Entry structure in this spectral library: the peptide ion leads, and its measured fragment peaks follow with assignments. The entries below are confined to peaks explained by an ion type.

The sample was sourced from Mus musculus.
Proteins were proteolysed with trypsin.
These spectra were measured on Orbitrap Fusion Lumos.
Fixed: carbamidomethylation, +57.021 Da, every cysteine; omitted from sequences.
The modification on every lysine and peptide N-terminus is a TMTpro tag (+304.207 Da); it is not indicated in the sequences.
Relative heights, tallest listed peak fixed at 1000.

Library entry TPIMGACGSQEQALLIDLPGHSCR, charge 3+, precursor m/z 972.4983
110.071(223) "H immonium"
406.265(642) "b1"
616.405(701) "b3"
713.321(885) "y6"
747.436(540) "b4"
804.465(415) "b5"
826.402(1000) "y7"
875.505(583) "b6"
941.427(396) "y8"
1035.524(404) "b7"
1054.524(434) "y9"
1167.599(566) "y10"
1280.696(294) "y11"
ID confidence: 90%

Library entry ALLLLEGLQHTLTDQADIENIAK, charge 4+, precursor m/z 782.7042
101.071(67) "Q immonium"
102.056(62) "E immonium"
110.072(112) "H immonium"
243.135(69) "LE internal"
244.093(101) "DQ internal"
305.218(98) "cleaved tag"
451.323(373) "y1"
489.339(115) "b2"
522.358(1000) "y2"
602.425(313) "b3"
635.442(128) "y3"
715.503(334) "b4"
738.950(91) "b11-NH3++"
747.456(182) "b11++"
749.486(105) "y4"
795.497(110) "b12-NH3++"
828.585(99) "b5"
912.043(145) "b14++"
912.544(248) "b14++ M+1"
957.642(89) "b6"
976.073(94) "b15++"
1014.673(129) "b7"
1060.604(76) "b17-NH3++"
1069.107(296) "b17++"
1127.753(71) "b8"
ID confidence: 99%

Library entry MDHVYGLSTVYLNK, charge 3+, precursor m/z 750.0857
110.072(470) "H immonium"
136.076(211) "Y immonium"
305.216(147) "cleaved tag"
344.676(1000) "b3++"
394.210(398) "b4++"
436.256(50) "b1"
451.322(268) "y1"
475.742(161) "b5++"
504.253(603) "b6++"
548.340(40) "y2-NH3"
551.284(596) "b2"
560.796(141) "b7++"
565.366(389) "y2"
595.305(123) "b8-H2O++"
604.307(44) "b8++"
645.829(60) "b9-H2O++"
660.348(108) "a3"
678.452(228) "y3"
688.343(662) "b3"
759.419(70) "a4"
787.413(201) "b4"
841.514(213) "y4"
940.587(43) "y5"
950.480(48) "b5"
1007.504(49) "b6"
ID confidence: 99%

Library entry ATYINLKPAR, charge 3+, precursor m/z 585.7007
136.077(894) "Y immonium"
175.120(983) "y1"
305.217(1000) "cleaved tag"
343.209(399) "y3"
376.254(339) "b1"
477.305(455) "b2"
640.370(551) "b3"
867.496(341) "b5"
1002.642(478) "y6"
ID confidence: 99%